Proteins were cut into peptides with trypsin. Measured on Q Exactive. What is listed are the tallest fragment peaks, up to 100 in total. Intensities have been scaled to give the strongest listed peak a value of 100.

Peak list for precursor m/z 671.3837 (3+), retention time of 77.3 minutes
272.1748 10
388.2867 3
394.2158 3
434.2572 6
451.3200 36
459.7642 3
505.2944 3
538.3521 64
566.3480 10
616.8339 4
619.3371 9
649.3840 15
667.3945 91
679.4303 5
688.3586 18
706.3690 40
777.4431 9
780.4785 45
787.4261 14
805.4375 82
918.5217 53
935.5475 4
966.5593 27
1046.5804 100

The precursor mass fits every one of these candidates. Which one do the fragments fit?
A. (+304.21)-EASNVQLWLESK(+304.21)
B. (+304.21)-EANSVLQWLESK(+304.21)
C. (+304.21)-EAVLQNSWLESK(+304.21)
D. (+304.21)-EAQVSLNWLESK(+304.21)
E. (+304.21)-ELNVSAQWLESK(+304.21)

B, namely (+304.21)-EANSVLQWLESK(+304.21). The b and y ion matches total 10 for A, 12 for B, 8 for C, 8 for D and 8 for E.

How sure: very high
Peak labels:
m/z 434.26: b1+
m/z 451.32: y1+
m/z 505.29: b2+
m/z 538.35: y2+
m/z 619.34: b3+
m/z 649.38: y3-H2O+
m/z 667.39: y3+
m/z 688.36: b4-H2O+
m/z 706.37: b4+
m/z 777.44: a5+
m/z 780.48: y4+
m/z 787.43: b5-H2O+
m/z 805.44: b5+
m/z 918.52: b6+
m/z 966.56: y5+
m/z 1046.58: b7+